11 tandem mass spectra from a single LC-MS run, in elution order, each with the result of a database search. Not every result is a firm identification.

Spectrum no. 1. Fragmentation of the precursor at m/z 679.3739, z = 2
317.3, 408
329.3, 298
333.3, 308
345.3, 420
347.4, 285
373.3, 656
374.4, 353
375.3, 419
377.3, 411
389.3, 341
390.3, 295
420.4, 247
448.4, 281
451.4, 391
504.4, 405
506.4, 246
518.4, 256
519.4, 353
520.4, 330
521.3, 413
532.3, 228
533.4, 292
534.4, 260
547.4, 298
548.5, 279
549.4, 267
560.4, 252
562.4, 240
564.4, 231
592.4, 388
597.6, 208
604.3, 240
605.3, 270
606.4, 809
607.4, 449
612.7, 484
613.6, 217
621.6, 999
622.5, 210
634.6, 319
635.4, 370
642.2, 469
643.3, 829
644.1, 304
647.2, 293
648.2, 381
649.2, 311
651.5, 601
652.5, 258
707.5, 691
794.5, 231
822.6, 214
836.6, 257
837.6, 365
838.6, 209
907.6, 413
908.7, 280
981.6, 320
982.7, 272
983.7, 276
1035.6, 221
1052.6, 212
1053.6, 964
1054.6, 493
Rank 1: [iTRAQ8plex]-SEADAEK[iTRAQ8plex] (moderate)
Annotation:
317.3, 408 <?>
329.3, 298 <?>
333.3, 308 <?>
345.3, 420 <?>
347.4, 285 <?>
373.3, 656 <?>
374.4, 353 <?>
375.3, 419 <?>
377.3, 411 <?>
389.3, 341 <?>
390.3, 295 <?>
420.4, 247 <?>
448.4, 281 <?>
451.4, 391 <y1>
504.4, 405 <?>
506.4, 246 <?>
518.4, 256 <?>
519.4, 353 <?>
520.4, 330 <?>
521.3, 413 <b2>
532.3, 228 <?>
533.4, 292 <?>
534.4, 260 <?>
547.4, 298 <?>
548.5, 279 <?>
549.4, 267 <?>
560.4, 252 <?>
562.4, 240 <y2-H2O>
564.4, 231 <a3>
592.4, 388 <b3>
597.6, 208 <?>
604.3, 240 <?>
605.3, 270 <?>
606.4, 809 <?>
607.4, 449 <?>
612.7, 484 <?>
613.6, 217 <?>
621.6, 999 <?>
622.5, 210 <?>
634.6, 319 <?>
635.4, 370 <?>
642.2, 469 <?>
643.3, 829 <?>
644.1, 304 <?>
647.2, 293 <?>
648.2, 381 <?>
649.2, 311 <?>
651.5, 601 <y3>
652.5, 258 <y3 13C>
707.5, 691 <b4>
794.5, 231 <?>
822.6, 214 <?>
836.6, 257 <?>
837.6, 365 <y5>
838.6, 209 <y5 13C>
907.6, 413 <b6>
908.7, 280 <b6 13C>
981.6, 320 <?>
982.7, 272 <?>
983.7, 276 <?>
1035.6, 221 <?>
1052.6, 212 <?>
1053.6, 964 <?>
1054.6, 493 <?>

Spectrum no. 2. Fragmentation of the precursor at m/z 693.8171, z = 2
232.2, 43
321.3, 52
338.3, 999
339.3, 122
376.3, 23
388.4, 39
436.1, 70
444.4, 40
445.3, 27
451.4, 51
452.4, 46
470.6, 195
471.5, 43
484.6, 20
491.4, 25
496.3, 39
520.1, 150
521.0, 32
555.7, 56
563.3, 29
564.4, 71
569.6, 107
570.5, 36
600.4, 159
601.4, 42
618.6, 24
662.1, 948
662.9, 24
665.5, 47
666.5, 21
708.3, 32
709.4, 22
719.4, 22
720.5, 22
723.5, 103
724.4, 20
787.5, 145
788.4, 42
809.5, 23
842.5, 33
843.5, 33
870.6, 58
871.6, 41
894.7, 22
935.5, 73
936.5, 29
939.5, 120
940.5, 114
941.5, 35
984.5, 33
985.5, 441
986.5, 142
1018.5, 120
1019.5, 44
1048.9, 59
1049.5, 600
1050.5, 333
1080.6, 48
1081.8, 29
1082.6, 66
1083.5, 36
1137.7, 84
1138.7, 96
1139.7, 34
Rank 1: [iTRAQ8plex]-M[Oxidation]GYDFDYR (strong)
Mods: an iTRAQ 8-plex tag on the N-terminus and oxidation on M1 | Precursor mass error: -2.3 ppm | Explained intensity: 37%
Annotation:
232.2, 43 <?>
321.3, 52 <y2-NH3>
338.3, 999 <y2>
339.3, 122 <?>
376.3, 23 <?>
388.4, 39 <?>
436.1, 70 <?>
444.4, 40 <?>
445.3, 27 <?>
451.4, 51 <?>
452.4, 46 <?>
470.6, 195 <?>
471.5, 43 <?>
484.6, 20 <?>
491.4, 25 <b2-H2O>
496.3, 39 <?>
520.1, 150 <?>
521.0, 32 <?>
555.7, 56 <?>
563.3, 29 <?>
564.4, 71 <?>
569.6, 107 <?>
570.5, 36 <?>
600.4, 159 <y4>
601.4, 42 <y4 13C>
618.6, 24 <?>
662.1, 948 <?>
662.9, 24 <?>
665.5, 47 <?>
666.5, 21 <?>
708.3, 32 <?>
709.4, 22 <?>
719.4, 22 <?>
720.5, 22 <?>
723.5, 103 <?>
724.4, 20 <?>
787.5, 145 <b4>
788.4, 42 <b4 13C>
809.5, 23 <?>
842.5, 33 <?>
843.5, 33 <?>
870.6, 58 <?>
871.6, 41 <?>
894.7, 22 <?>
935.5, 73 <y7>
936.5, 29 <y7 13C>
939.5, 120 <?>
940.5, 114 <?>
941.5, 35 <?>
984.5, 33 <?>
985.5, 441 <?>
986.5, 142 <?>
1018.5, 120 <?>
1019.5, 44 <?>
1048.9, 59 <?>
1049.5, 600 <b6>
1050.5, 333 <b6 13C>
1080.6, 48 <?>
1081.8, 29 <?>
1082.6, 66 <?>
1083.5, 36 <?>
1137.7, 84 <?>
1138.7, 96 <?>
1139.7, 34 <?>

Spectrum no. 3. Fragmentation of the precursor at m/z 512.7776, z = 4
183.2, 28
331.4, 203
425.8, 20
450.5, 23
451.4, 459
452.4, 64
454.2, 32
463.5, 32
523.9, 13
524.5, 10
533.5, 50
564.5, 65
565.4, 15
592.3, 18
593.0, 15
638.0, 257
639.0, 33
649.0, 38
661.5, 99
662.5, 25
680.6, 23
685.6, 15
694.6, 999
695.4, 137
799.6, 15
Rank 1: [iTRAQ8plex]-DLEEDHAC[Carbamidomethyl]IPIK[iTRAQ8plex] (very strong)
Mods: an iTRAQ 8-plex tag on the N-terminus, carbamidomethylation on C8 and an iTRAQ 8-plex tag on K12 | Precursor mass error: -2.8 ppm | Explained intensity: 82%
Annotation:
183.2, 28 <?>
331.4, 203 <y3^2>
425.8, 20 <?>
450.5, 23 <?>
451.4, 459 <y1>
452.4, 64 <y1 13C>
454.2, 32 <?>
463.5, 32 <?>
523.9, 13 <?>
524.5, 10 <?>
533.5, 50 <b2>
564.5, 65 <y2>
565.4, 15 <y2 13C>
592.3, 18 <?>
593.0, 15 <?>
638.0, 257 <b8^2>
639.0, 33 <?>
649.0, 38 <?>
661.5, 99 <y3>
662.5, 25 <?>
680.6, 23 <?>
685.6, 15 <?>
694.6, 999 <b9^2>
695.4, 137 <?>
799.6, 15 <?>

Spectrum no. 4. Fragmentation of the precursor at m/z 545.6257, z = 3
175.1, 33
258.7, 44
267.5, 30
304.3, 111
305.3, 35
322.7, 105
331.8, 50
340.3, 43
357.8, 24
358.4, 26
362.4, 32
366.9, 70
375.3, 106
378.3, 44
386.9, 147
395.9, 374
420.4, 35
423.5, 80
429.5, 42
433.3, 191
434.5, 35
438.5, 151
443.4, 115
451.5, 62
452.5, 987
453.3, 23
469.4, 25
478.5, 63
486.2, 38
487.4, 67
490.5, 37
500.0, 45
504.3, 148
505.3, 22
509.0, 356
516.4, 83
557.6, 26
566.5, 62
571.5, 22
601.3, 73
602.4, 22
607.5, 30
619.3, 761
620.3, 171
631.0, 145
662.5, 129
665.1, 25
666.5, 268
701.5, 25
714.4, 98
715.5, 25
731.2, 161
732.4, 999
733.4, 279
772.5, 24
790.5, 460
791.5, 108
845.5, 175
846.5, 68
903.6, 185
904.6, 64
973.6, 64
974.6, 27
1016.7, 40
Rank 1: [iTRAQ8plex]-GATQQILDEAER (very strong)
Mods: an iTRAQ 8-plex tag on the N-terminus | Precursor mass error: -1.6 ppm | Explained intensity: 84%
Annotation:
175.1, 33 <y1>
258.7, 44 <?>
267.5, 30 <?>
304.3, 111 <y2>
305.3, 35 <?>
322.7, 105 <?>
331.8, 50 <?>
340.3, 43 <?>
357.8, 24 <?>
358.4, 26 <?>
362.4, 32 <b1>
366.9, 70 <y6^2>
375.3, 106 <y3>
378.3, 44 <?>
386.9, 147 <?>
395.9, 374 <b5^2>
420.4, 35 <?>
423.5, 80 <y7^2>
429.5, 42 <?>
433.3, 191 <b2>
434.5, 35 <b2 13C>
438.5, 151 <?>
443.4, 115 <b6-H2O^2>
451.5, 62 <?>
452.5, 987 <b6^2>
453.3, 23 <?>
469.4, 25 <?>
478.5, 63 <?>
486.2, 38 <?>
487.4, 67 <y8^2>
490.5, 37 <?>
500.0, 45 <?>
504.3, 148 <y4>
505.3, 22 <y4 13C>
509.0, 356 <b7^2>
516.4, 83 <b3-H2O>
557.6, 26 <?>
566.5, 62 <b8^2>
571.5, 22 <?>
601.3, 73 <y5-H2O>
602.4, 22 <y5-H2O 13C>
607.5, 30 <?>
619.3, 761 <y5>
620.3, 171 <y5 13C>
631.0, 145 <b9^2>
662.5, 129 <b4>
665.1, 25 <?>
666.5, 268 <b10^2>
701.5, 25 <?>
714.4, 98 <?>
715.5, 25 <?>
731.2, 161 <b11^2>
732.4, 999 <y6>
733.4, 279 <y6 13C>
772.5, 24 <b5-H2O>
790.5, 460 <b5>
791.5, 108 <b5 13C>
845.5, 175 <y7>
846.5, 68 <y7 13C>
903.6, 185 <b6>
904.6, 64 <b6 13C>
973.6, 64 <y8>
974.6, 27 <y8 13C>
1016.7, 40 <b7>

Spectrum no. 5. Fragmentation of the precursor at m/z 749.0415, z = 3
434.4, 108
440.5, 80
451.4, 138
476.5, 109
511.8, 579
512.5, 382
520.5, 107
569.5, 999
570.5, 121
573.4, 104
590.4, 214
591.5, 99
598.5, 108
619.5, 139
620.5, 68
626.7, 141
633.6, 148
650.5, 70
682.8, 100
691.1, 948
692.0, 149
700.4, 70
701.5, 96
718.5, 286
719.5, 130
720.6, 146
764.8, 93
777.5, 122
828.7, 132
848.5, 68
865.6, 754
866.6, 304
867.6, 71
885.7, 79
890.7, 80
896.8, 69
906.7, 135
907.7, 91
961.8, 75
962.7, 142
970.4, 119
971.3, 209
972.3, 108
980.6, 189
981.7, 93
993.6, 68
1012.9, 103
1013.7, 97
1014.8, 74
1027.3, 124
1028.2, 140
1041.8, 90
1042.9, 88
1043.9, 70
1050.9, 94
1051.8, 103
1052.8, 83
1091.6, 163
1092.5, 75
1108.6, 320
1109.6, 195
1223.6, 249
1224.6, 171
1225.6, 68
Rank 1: [iTRAQ8plex]-ERFGIDDQDFQNSLTR (very strong)
Mods: an iTRAQ 8-plex tag on the N-terminus | Precursor mass error: -2.3 ppm | Explained intensity: 61%
Annotation:
434.4, 108 <b1>
440.5, 80 <?>
451.4, 138 <?>
476.5, 109 <y4>
511.8, 579 <b6^2>
512.5, 382 <?>
520.5, 107 <?>
569.5, 999 <b7^2>
570.5, 121 <?>
573.4, 104 <b2-NH3 or y5-NH3>
590.4, 214 <y5 or b2>
591.5, 99 <?>
598.5, 108 <?>
619.5, 139 <?>
620.5, 68 <?>
626.7, 141 <?>
633.6, 148 <b8^2>
650.5, 70 <?>
682.8, 100 <?>
691.1, 948 <b9^2>
692.0, 149 <?>
700.4, 70 <?>
701.5, 96 <?>
718.5, 286 <y6>
719.5, 130 <?>
720.6, 146 <?>
764.8, 93 <b10^2>
777.5, 122 <b4-NH3>
828.7, 132 <y14^2 or b11^2>
848.5, 68 <y7-NH3>
865.6, 754 <y7>
866.6, 304 <y7 13C>
867.6, 71 <?>
885.7, 79 <b12^2>
890.7, 80 <?>
896.8, 69 <?>
906.7, 135 <y15^2>
907.7, 91 <?>
961.8, 75 <?>
962.7, 142 <?>
970.4, 119 <?>
971.3, 209 <?>
972.3, 108 <?>
980.6, 189 <y8>
981.7, 93 <y8 13C>
993.6, 68 <?>
1012.9, 103 <?>
1013.7, 97 <?>
1014.8, 74 <?>
1027.3, 124 <?>
1028.2, 140 <?>
1041.8, 90 <?>
1042.9, 88 <?>
1043.9, 70 <?>
1050.9, 94 <?>
1051.8, 103 <?>
1052.8, 83 <?>
1091.6, 163 <y9-NH3>
1092.5, 75 <y9-NH3 13C>
1108.6, 320 <y9>
1109.6, 195 <y9 13C>
1223.6, 249 <y10>
1224.6, 171 <y10 13C>
1225.6, 68 <?>

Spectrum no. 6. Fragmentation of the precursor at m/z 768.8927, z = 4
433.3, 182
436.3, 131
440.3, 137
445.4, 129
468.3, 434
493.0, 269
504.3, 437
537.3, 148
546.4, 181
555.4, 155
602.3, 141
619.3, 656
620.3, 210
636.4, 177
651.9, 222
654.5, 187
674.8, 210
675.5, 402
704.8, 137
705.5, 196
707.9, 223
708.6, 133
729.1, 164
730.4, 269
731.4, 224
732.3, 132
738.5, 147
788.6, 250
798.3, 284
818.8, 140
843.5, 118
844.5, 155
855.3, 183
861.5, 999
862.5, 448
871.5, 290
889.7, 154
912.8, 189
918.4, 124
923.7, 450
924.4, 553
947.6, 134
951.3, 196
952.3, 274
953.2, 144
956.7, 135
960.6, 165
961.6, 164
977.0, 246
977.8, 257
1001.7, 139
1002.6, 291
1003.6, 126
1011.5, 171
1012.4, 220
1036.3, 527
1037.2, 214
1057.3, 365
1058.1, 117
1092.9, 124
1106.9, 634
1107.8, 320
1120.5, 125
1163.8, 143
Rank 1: [iTRAQ8plex]-QIEITIC[Carbamidomethyl]K[iTRAQ8plex]NDEC[Carbamidomethyl]VLEDNSQR (very strong)
Mods: an iTRAQ 8-plex tag on the N-terminus, carbamidomethylation on C7, an iTRAQ 8-plex tag on K8 and carbamidomethylation on C12 | Precursor mass error: -2.0 ppm | Explained intensity: 48%
Annotation:
433.3, 182 <b1>
436.3, 131 <?>
440.3, 137 <?>
445.4, 129 <?>
468.3, 434 <?>
493.0, 269 <?>
504.3, 437 <y4>
537.3, 148 <?>
546.4, 181 <b2>
555.4, 155 <?>
602.3, 141 <y5-NH3>
619.3, 656 <y5>
620.3, 210 <y5 13C>
636.4, 177 <?>
651.9, 222 <?>
654.5, 187 <?>
674.8, 210 <?>
675.5, 402 <b3>
704.8, 137 <?>
705.5, 196 <?>
707.9, 223 <?>
708.6, 133 <?>
729.1, 164 <?>
730.4, 269 <y6-H2O>
731.4, 224 <?>
732.3, 132 <?>
738.5, 147 <?>
788.6, 250 <b4>
798.3, 284 <b8^2>
818.8, 140 <?>
843.5, 118 <y7-H2O or y18^3>
844.5, 155 <?>
855.3, 183 <?>
861.5, 999 <y7>
862.5, 448 <y7 13C>
871.5, 290 <?>
889.7, 154 <b5>
912.8, 189 <b10^2>
918.4, 124 <?>
923.7, 450 <?>
924.4, 553 <?>
947.6, 134 <?>
951.3, 196 <?>
952.3, 274 <?>
953.2, 144 <?>
956.7, 135 <?>
960.6, 165 <y8>
961.6, 164 <?>
977.0, 246 <b11^2>
977.8, 257 <?>
1001.7, 139 <?>
1002.6, 291 <b6>
1003.6, 126 <b6 13C>
1011.5, 171 <?>
1012.4, 220 <?>
1036.3, 527 <y14^2>
1037.2, 214 <?>
1057.3, 365 <b12^2>
1058.1, 117 <?>
1092.9, 124 <y15^2>
1106.9, 634 <b13^2>
1107.8, 320 <?>
1120.5, 125 <y9>
1163.8, 143 <?>

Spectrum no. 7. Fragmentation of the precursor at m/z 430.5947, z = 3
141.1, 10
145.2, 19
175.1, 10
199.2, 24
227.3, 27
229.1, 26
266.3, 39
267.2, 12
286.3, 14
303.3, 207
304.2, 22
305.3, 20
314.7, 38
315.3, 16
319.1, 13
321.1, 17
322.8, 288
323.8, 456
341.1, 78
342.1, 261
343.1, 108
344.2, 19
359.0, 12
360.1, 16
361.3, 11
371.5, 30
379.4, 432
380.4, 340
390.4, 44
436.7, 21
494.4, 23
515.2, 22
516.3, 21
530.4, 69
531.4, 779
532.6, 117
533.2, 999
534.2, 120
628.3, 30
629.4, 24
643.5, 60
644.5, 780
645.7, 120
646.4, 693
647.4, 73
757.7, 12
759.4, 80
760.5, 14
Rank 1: [iTRAQ8plex]-LLILDDQR (very strong)
Mods: an iTRAQ 8-plex tag on the N-terminus | Precursor mass error: -2.7 ppm | Explained intensity: 80%
Annotation:
141.1, 10 <?>
145.2, 19 <?>
175.1, 10 <?>
199.2, 24 <?>
227.3, 27 <?>
229.1, 26 <?>
266.3, 39 <?>
267.2, 12 <?>
286.3, 14 <?>
303.3, 207 <y2>
304.2, 22 <?>
305.3, 20 <?>
314.7, 38 <y5-H2O^2>
315.3, 16 <?>
319.1, 13 <?>
321.1, 17 <?>
322.8, 288 <b3^2>
323.8, 456 <y5^2>
341.1, 78 <?>
342.1, 261 <?>
343.1, 108 <?>
344.2, 19 <?>
359.0, 12 <?>
360.1, 16 <?>
361.3, 11 <?>
371.5, 30 <?>
379.4, 432 <b4^2>
380.4, 340 <?>
390.4, 44 <a1>
436.7, 21 <?>
494.4, 23 <b6^2>
515.2, 22 <y4-H2O>
516.3, 21 <?>
530.4, 69 <?>
531.4, 779 <b2>
532.6, 117 <b2 13C>
533.2, 999 <y4>
534.2, 120 <y4 13C>
628.3, 30 <y5-H2O>
629.4, 24 <?>
643.5, 60 <?>
644.5, 780 <b3>
645.7, 120 <b3 13C>
646.4, 693 <y5>
647.4, 73 <y5 13C>
757.7, 12 <?>
759.4, 80 <y6>
760.5, 14 <y6 13C>

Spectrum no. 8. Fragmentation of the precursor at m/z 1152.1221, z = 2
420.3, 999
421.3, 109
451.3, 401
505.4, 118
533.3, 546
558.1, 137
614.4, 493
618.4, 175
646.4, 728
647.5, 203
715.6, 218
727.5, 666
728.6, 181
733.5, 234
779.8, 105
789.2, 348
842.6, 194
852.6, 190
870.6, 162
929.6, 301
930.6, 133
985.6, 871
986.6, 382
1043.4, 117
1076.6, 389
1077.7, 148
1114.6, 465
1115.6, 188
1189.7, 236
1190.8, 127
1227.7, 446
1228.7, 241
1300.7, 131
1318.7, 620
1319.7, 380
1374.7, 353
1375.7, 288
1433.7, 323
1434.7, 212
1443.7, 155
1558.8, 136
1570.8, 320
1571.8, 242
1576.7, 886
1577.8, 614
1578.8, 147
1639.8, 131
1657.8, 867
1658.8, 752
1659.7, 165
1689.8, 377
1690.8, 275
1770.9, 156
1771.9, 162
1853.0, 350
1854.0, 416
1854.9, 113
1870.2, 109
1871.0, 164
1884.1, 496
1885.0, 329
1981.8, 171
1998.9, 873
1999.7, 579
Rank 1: [iTRAQ8plex]-DLISHDELFSDIYK[iTRAQ8plex] (very strong)
Mods: an iTRAQ 8-plex tag on the N-terminus and an iTRAQ 8-plex tag on K14 | Precursor mass error: -0.4 ppm | Explained intensity: 88%
Annotation:
420.3, 999 <b1>
421.3, 109 <b1 13C>
451.3, 401 <y1>
505.4, 118 <a2>
533.3, 546 <b2>
558.1, 137 <b7^2>
614.4, 493 <y2>
618.4, 175 <a3>
646.4, 728 <b3>
647.5, 203 <b3 13C>
715.6, 218 <b4-H2O>
727.5, 666 <y3>
728.6, 181 <y3 13C>
733.5, 234 <b4>
779.8, 105 <?>
789.2, 348 <b11^2>
842.6, 194 <y4>
852.6, 190 <b5-H2O>
870.6, 162 <b5>
929.6, 301 <y5>
930.6, 133 <y5 13C>
985.6, 871 <b6>
986.6, 382 <b6 13C>
1043.4, 117 <?>
1076.6, 389 <y6>
1077.7, 148 <y6 13C>
1114.6, 465 <b7>
1115.6, 188 <b7 13C>
1189.7, 236 <y7>
1190.8, 127 <y7 13C>
1227.7, 446 <b8>
1228.7, 241 <b8 13C>
1300.7, 131 <y8-H2O>
1318.7, 620 <y8>
1319.7, 380 <y8 13C>
1374.7, 353 <b9>
1375.7, 288 <b9 13C>
1433.7, 323 <y9>
1434.7, 212 <y9 13C>
1443.7, 155 <b10-H2O>
1558.8, 136 <b11-H2O>
1570.8, 320 <y10>
1571.8, 242 <y10 13C>
1576.7, 886 <b11>
1577.8, 614 <b11 13C>
1578.8, 147 <?>
1639.8, 131 <y11-H2O>
1657.8, 867 <y11>
1658.8, 752 <y11 13C>
1659.7, 165 <?>
1689.8, 377 <b12>
1690.8, 275 <b12 13C>
1770.9, 156 <y12>
1771.9, 162 <y12 13C>
1853.0, 350 <b13>
1854.0, 416 <b13 13C>
1854.9, 113 <?>
1870.2, 109 <?>
1871.0, 164 <?>
1884.1, 496 <y13>
1885.0, 329 <y13 13C>
1981.8, 171 <?>
1998.9, 873 <?>
1999.7, 579 <?>

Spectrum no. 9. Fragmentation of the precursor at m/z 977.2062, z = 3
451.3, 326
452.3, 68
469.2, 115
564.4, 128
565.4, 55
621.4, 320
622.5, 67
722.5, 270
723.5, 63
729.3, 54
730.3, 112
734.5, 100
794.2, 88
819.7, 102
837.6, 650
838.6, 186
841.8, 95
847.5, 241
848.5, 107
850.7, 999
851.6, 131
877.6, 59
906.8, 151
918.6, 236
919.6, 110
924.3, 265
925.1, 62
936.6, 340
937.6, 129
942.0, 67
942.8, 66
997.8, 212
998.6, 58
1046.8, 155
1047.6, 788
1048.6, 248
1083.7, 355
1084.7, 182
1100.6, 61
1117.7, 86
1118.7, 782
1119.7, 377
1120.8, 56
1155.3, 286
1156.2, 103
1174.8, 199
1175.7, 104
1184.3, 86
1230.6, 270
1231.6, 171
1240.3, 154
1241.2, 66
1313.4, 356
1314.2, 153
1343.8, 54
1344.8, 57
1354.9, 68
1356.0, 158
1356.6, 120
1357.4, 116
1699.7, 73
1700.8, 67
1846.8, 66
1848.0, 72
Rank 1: [iTRAQ8plex]-TTGGLLAEAPNEQLFFVDTGLK[iTRAQ8plex] (very strong)
Mods: an iTRAQ 8-plex tag on the N-terminus and an iTRAQ 8-plex tag on K22 | Precursor mass error: -3.1 ppm | Explained intensity: 78%
Annotation:
451.3, 326 <y1>
452.3, 68 <y1 13C>
469.2, 115 <?>
564.4, 128 <y2 or b3>
565.4, 55 <?>
621.4, 320 <y3>
622.5, 67 <y3 13C>
722.5, 270 <y4>
723.5, 63 <y4 13C>
729.3, 54 <?>
730.3, 112 <b12^2>
734.5, 100 <b5>
794.2, 88 <b13^2>
819.7, 102 <?>
837.6, 650 <y5>
838.6, 186 <y5 13C>
841.8, 95 <b14-H2O^2>
847.5, 241 <b6>
848.5, 107 <b6 13C>
850.7, 999 <b14^2>
851.6, 131 <?>
877.6, 59 <?>
906.8, 151 <y13^2>
918.6, 236 <b7>
919.6, 110 <b7 13C>
924.3, 265 <b15^2>
925.1, 62 <?>
936.6, 340 <y6>
937.6, 129 <y6 13C>
942.0, 67 <y14^2>
942.8, 66 <?>
997.8, 212 <b16^2 or y15-H2O^2>
998.6, 58 <?>
1046.8, 155 <?>
1047.6, 788 <b8>
1048.6, 248 <b8 13C>
1083.7, 355 <y7>
1084.7, 182 <y7 13C>
1100.6, 61 <b9-H2O>
1117.7, 86 <?>
1118.7, 782 <b9>
1119.7, 377 <b9 13C>
1120.8, 56 <?>
1155.3, 286 <y18^2 or b19^2>
1156.2, 103 <?>
1174.8, 199 <b20-H2O^2 or y19-H2O^2>
1175.7, 104 <?>
1184.3, 86 <?>
1230.6, 270 <y8>
1231.6, 171 <y8 13C>
1240.3, 154 <b21^2>
1241.2, 66 <?>
1313.4, 356 <?>
1314.2, 153 <?>
1343.8, 54 <y9>
1344.8, 57 <y9 13C>
1354.9, 68 <?>
1356.0, 158 <?>
1356.6, 120 <?>
1357.4, 116 <?>
1699.7, 73 <?>
1700.8, 67 <?>
1846.8, 66 <?>
1848.0, 72 <?>

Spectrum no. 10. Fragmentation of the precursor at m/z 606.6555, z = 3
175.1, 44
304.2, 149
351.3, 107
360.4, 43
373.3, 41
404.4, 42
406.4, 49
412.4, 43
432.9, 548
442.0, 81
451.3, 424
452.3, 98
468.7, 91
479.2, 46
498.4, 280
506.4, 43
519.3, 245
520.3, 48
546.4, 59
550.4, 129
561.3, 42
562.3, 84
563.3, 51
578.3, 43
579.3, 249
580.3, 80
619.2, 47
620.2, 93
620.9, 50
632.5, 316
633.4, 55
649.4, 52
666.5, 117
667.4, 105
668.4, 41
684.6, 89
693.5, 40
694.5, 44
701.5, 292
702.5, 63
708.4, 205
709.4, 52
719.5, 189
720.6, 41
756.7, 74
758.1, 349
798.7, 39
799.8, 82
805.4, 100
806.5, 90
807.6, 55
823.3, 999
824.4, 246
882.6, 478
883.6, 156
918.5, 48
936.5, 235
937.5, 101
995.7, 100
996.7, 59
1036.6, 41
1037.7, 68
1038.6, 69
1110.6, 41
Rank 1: [iTRAQ8plex]-TIISYIDEQFER (very strong)
Mods: an iTRAQ 8-plex tag on the N-terminus | Precursor mass error: -3.7 ppm | Explained intensity: 76%
Annotation:
175.1, 44 <y1>
304.2, 149 <y2>
351.3, 107 <?>
360.4, 43 <?>
373.3, 41 <?>
404.4, 42 <?>
406.4, 49 <b1>
412.4, 43 <y6^2>
432.9, 548 <?>
442.0, 81 <b5^2>
451.3, 424 <y3>
452.3, 98 <y3 13C>
468.7, 91 <y7^2>
479.2, 46 <?>
498.4, 280 <b6^2>
506.4, 43 <?>
519.3, 245 <b2>
520.3, 48 <b2 13C>
546.4, 59 <?>
550.4, 129 <y8^2>
561.3, 42 <y4-H2O>
562.3, 84 <y4-NH3>
563.3, 51 <?>
578.3, 43 <?>
579.3, 249 <y4>
580.3, 80 <y4 13C>
619.2, 47 <?>
620.2, 93 <b8^2>
620.9, 50 <?>
632.5, 316 <b3>
633.4, 55 <b3 13C>
649.4, 52 <?>
666.5, 117 <?>
667.4, 105 <?>
668.4, 41 <?>
684.6, 89 <b9^2>
693.5, 40 <?>
694.5, 44 <?>
701.5, 292 <b4-H2O>
702.5, 63 <b4-H2O 13C>
708.4, 205 <y5>
709.4, 52 <y5 13C>
719.5, 189 <b4>
720.6, 41 <b4 13C>
756.7, 74 <?>
758.1, 349 <b10^2>
798.7, 39 <?>
799.8, 82 <?>
805.4, 100 <y6-H2O>
806.5, 90 <?>
807.6, 55 <?>
823.3, 999 <y6>
824.4, 246 <y6 13C>
882.6, 478 <b5>
883.6, 156 <b5 13C>
918.5, 48 <y7-H2O>
936.5, 235 <y7>
937.5, 101 <y7 13C>
995.7, 100 <b6>
996.7, 59 <b6 13C>
1036.6, 41 <?>
1037.7, 68 <?>
1038.6, 69 <?>
1110.6, 41 <b7>

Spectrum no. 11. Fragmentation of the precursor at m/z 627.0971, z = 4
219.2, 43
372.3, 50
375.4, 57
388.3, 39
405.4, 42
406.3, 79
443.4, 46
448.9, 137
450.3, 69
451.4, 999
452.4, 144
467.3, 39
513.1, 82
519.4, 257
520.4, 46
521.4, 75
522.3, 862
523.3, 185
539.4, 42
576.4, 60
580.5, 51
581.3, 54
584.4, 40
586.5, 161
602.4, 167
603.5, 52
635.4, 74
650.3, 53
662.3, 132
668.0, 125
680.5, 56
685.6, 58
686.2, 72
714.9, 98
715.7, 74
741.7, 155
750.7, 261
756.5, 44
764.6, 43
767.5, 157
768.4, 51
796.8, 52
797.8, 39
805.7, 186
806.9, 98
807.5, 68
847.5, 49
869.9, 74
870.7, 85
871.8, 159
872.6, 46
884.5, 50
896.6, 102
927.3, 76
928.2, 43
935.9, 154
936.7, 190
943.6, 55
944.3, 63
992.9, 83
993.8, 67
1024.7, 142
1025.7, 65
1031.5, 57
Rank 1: [iTRAQ8plex]-TITFEQFQEALEELAK[iTRAQ8plex] (very strong)
Mods: an iTRAQ 8-plex tag on the N-terminus and an iTRAQ 8-plex tag on K16 | Precursor mass error: -1.2 ppm | Explained intensity: 69%
Annotation:
219.2, 43 <?>
372.3, 50 <?>
375.4, 57 <?>
388.3, 39 <?>
405.4, 42 <?>
406.3, 79 <b1>
443.4, 46 <?>
448.9, 137 <b5^2>
450.3, 69 <?>
451.4, 999 <y1>
452.4, 144 <y1 13C>
467.3, 39 <?>
513.1, 82 <?>
519.4, 257 <b2>
520.4, 46 <b2 13C>
521.4, 75 <?>
522.3, 862 <y2>
523.3, 185 <y2 13C>
539.4, 42 <?>
576.4, 60 <?>
580.5, 51 <?>
581.3, 54 <?>
584.4, 40 <?>
586.5, 161 <b7^2>
602.4, 167 <b3-H2O>
603.5, 52 <b3-H2O 13C>
635.4, 74 <y3>
650.3, 53 <?>
662.3, 132 <?>
668.0, 125 <y9^2>
680.5, 56 <?>
685.6, 58 <?>
686.2, 72 <?>
714.9, 98 <b9^2>
715.7, 74 <?>
741.7, 155 <y10^2 or b10-H2O^2>
750.7, 261 <b10^2>
756.5, 44 <?>
764.6, 43 <y4>
767.5, 157 <b4>
768.4, 51 <b4 13C>
796.8, 52 <?>
797.8, 39 <?>
805.7, 186 <y11^2>
806.9, 98 <?>
807.5, 68 <?>
847.5, 49 <?>
869.9, 74 <y12^2>
870.7, 85 <?>
871.8, 159 <b12^2>
872.6, 46 <?>
884.5, 50 <?>
896.6, 102 <b5>
927.3, 76 <?>
928.2, 43 <?>
935.9, 154 <b13^2>
936.7, 190 <?>
943.6, 55 <y13^2>
944.3, 63 <?>
992.9, 83 <b14^2>
993.8, 67 <?>
1024.7, 142 <b6>
1025.7, 65 <b6 13C>
1031.5, 57 <?>

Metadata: The biological source of the sample is Rattus rattus. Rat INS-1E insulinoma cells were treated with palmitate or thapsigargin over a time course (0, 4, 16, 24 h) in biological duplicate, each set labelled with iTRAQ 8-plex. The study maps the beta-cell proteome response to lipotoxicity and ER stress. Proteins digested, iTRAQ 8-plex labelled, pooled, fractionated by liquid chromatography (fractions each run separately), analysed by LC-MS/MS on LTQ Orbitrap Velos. Recorded for this sample: material: INS-1E insulinoma cells; strain: INS-1E. The protein sample was treated with trypsin for digestion. Fragmentation: CID; instrument: LTQ Orbitrap Velos. Fragment tolerance: 0.5 m/z.